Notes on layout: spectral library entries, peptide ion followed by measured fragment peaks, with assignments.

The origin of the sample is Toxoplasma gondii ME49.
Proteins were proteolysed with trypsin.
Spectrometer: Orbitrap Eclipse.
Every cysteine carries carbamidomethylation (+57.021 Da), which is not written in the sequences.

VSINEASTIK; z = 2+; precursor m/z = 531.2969
mz: 84.080; y: 9; ion: imm K-NH3
mz: 86.096; y: 68; ion: imm L/I
mz: 127.050; y: 6
mz: 129.102; y: 13; ion: y1-H2O
mz: 130.086; y: 7; ion: y1-NH3
mz: 147.112; y: 11; ion: y1
mz: 159.112; y: 28; ion: a2
mz: 171.112; y: 8
mz: 173.056; y: 7
mz: 173.128; y: 23
mz: 175.119; y: 11
mz: 187.107; y: 27; ion: b2
mz: 187.144; y: 13
mz: 234.144; y: 10
mz: 244.092; y: 10
mz: 282.182; y: 10; ion: b3-H2O
mz: 356.176; y: 6
mz: 361.247; y: 6; ion: y3
mz: 400.730; y: 6
mz: 427.224; y: 8
mz: 427.557; y: 6
mz: 436.250; y: 11
mz: 448.276; y: 14; ion: y4
mz: 472.286; y: 9
mz: 485.198; y: 6
mz: 519.314; y: 23; ion: y5
mz: 591.308; y: 8
mz: 591.808; y: 16
mz: 648.359; y: 24; ion: y6
mz: 660.391; y: 10
mz: 745.372; y: 12; ion: y7-NH3
mz: 761.441; y: 9
mz: 762.400; y: 100; ion: y7
mz: 773.371; y: 7
mz: 800.451; y: 7
mz: 818.463; y: 16
mz: 863.446; y: 8
mz: 875.484; y: 47; ion: y8
mz: 962.514; y: 69; ion: y9
mz: 964.494; y: 13
Match probability: 99%

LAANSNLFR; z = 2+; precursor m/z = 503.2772
mz: 84.081; y: 7
mz: 86.096; y: 58; ion: imm L/I
mz: 110.071; y: 6
mz: 115.086; y: 6
mz: 120.081; y: 6; ion: imm F
mz: 129.102; y: 10
mz: 143.118; y: 14
mz: 147.113; y: 7
mz: 157.134; y: 29; ion: a2
mz: 159.076; y: 32
mz: 171.113; y: 12
mz: 175.119; y: 18; ion: y1
mz: 185.129; y: 27; ion: b2
mz: 187.072; y: 62
mz: 218.150; y: 10
mz: 240.135; y: 6
mz: 247.136; y: 7
mz: 272.172; y: 45
mz: 286.140; y: 31
mz: 289.187; y: 8
mz: 354.178; y: 10
mz: 357.178; y: 7
mz: 376.220; y: 19
mz: 422.226; y: 8
mz: 432.192; y: 8
mz: 507.260; y: 13
mz: 536.308; y: 9
mz: 549.316; y: 7; ion: y4
mz: 564.300; y: 13
mz: 578.298; y: 27
mz: 636.348; y: 20; ion: y5
mz: 649.335; y: 60
mz: 720.371; y: 100
mz: 750.390; y: 27; ion: y6
mz: 775.452; y: 8
mz: 787.426; y: 7
mz: 804.401; y: 10; ion: y7-NH3
mz: 819.439; y: 13
mz: 821.426; y: 62; ion: y7
mz: 892.464; y: 32; ion: y8
Match probability: 99%

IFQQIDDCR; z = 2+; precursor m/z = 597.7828
mz: 86.096; y: 40; ion: imm L/I
mz: 101.070; y: 18; ion: imm Q
mz: 110.071; y: 4
mz: 120.080; y: 50; ion: imm F
mz: 129.065; y: 5
mz: 136.075; y: 9
mz: 146.092; y: 4
mz: 165.101; y: 8
mz: 175.118; y: 8; ion: y1
mz: 233.165; y: 65; ion: a2
mz: 239.114; y: 10
mz: 240.098; y: 16
mz: 257.125; y: 12; ion: int(QQ)
mz: 259.106; y: 6
mz: 261.159; y: 23; ion: b2
mz: 276.134; y: 22; ion: int(FQ)
mz: 335.102; y: 5
mz: 335.149; y: 100; ion: y2
mz: 387.167; y: 5
mz: 389.219; y: 10; ion: b3
mz: 404.193; y: 5; ion: int(FQQ)
mz: 450.178; y: 35; ion: y3
mz: 458.701; y: 45; ion: y7-H2O^2+
mz: 459.193; y: 5; ion: y7-NH3^2+
mz: 517.281; y: 4; ion: b4
mz: 548.177; y: 4; ion: y4-NH3
mz: 565.204; y: 65; ion: y4
mz: 582.251; y: 13
mz: 678.288; y: 67; ion: y5
mz: 679.302; y: 4
mz: 788.334; y: 16; ion: y6-H2O
mz: 789.323; y: 24; ion: y6-NH3
mz: 806.346; y: 84; ion: y6
mz: 908.442; y: 8
mz: 916.392; y: 17; ion: y7-H2O
mz: 917.378; y: 54; ion: y7-NH3
mz: 934.404; y: 73; ion: y7
mz: 972.444; y: 14
mz: 1046.450; y: 4
mz: 1081.476; y: 32; ion: y8
Match probability: 99%

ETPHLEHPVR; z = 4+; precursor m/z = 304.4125
mz: 86.096; y: 13; ion: imm L/I
mz: 110.071; y: 86; ion: imm H
mz: 112.075; y: 7
mz: 116.070; y: 7
mz: 120.081; y: 100
mz: 129.102; y: 26
mz: 130.086; y: 22
mz: 139.086; y: 5
mz: 140.070; y: 41
mz: 147.113; y: 36
mz: 158.092; y: 9; ion: y1-NH3
mz: 166.061; y: 7
mz: 169.133; y: 12
mz: 175.119; y: 62; ion: y1
mz: 185.092; y: 9
mz: 186.124; y: 20; ion: y3^2+
mz: 207.124; y: 7
mz: 219.149; y: 48
mz: 223.155; y: 18
mz: 226.119; y: 12
mz: 227.102; y: 6
mz: 235.119; y: 27
mz: 244.129; y: 10
mz: 245.113; y: 7
mz: 247.145; y: 9
mz: 251.150; y: 16
mz: 254.653; y: 6; ion: y4^2+
mz: 257.161; y: 5; ion: y2-NH3
mz: 262.140; y: 69
mz: 274.188; y: 33; ion: y2
mz: 287.136; y: 8
mz: 354.215; y: 8; ion: y3-NH3
mz: 361.210; y: 26
mz: 362.181; y: 16; ion: int(HLE-H2O)
mz: 371.241; y: 47; ion: y3
mz: 380.194; y: 9; ion: int(HLE)
mz: 408.189; y: 7
mz: 508.289; y: 29
mz: 637.343; y: 13; ion: y5
mz: 750.429; y: 12; ion: y6
Match probability: 99%

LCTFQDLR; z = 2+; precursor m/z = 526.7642
mz: 83.106; y: 7
mz: 84.044; y: 10; ion: imm Q-NH3
mz: 84.081; y: 13
mz: 86.096; y: 78; ion: imm L/I
mz: 102.054; y: 8
mz: 110.071; y: 21
mz: 120.081; y: 88; ion: imm F
mz: 127.086; y: 13
mz: 129.102; y: 23
mz: 130.086; y: 15
mz: 131.117; y: 30
mz: 136.076; y: 18
mz: 147.113; y: 20
mz: 155.081; y: 8
mz: 175.119; y: 21; ion: y1
mz: 183.113; y: 8
mz: 185.166; y: 8
mz: 217.368; y: 7
mz: 219.149; y: 73
mz: 240.134; y: 8
mz: 246.127; y: 10; ion: a2
mz: 247.143; y: 11
mz: 274.123; y: 16; ion: b2
mz: 288.203; y: 37; ion: y2
mz: 374.705; y: 14
mz: 375.205; y: 21
mz: 381.200; y: 10; ion: y6-H2O^2+
mz: 403.232; y: 8; ion: y3
mz: 531.290; y: 13; ion: y4
mz: 651.340; y: 19
mz: 652.352; y: 21
mz: 658.316; y: 35
mz: 678.357; y: 38; ion: y5
mz: 749.398; y: 22
mz: 775.380; y: 9
mz: 779.404; y: 100; ion: y6
mz: 805.420; y: 31
mz: 806.425; y: 86
mz: 939.430; y: 31; ion: y7
Match probability: 99%